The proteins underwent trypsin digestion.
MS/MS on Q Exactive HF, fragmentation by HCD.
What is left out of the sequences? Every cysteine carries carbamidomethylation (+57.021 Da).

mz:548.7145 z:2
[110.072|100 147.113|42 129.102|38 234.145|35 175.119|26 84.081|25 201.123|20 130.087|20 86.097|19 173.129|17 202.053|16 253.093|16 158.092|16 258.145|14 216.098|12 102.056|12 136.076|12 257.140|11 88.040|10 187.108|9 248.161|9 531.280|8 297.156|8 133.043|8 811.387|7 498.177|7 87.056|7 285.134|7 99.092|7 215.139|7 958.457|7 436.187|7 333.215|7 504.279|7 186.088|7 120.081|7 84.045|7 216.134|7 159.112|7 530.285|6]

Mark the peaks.
84.045 = immonium E-H2O, 84.081 = immonium K-NH3, 87.056 = immonium N, 88.040 = immonium D, 102.056 = immonium E, 110.072 = immonium H, 129.102 = y1-H2O, 130.087 = y1-NH3, 133.043 = immonium C(cam), 136.076 = immonium Y, 147.113 = y1, 253.093 = b2, 258.145 = y2-H2O, 436.187 = y3, 498.177 = b4

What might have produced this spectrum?
HDMNYCEK [99%]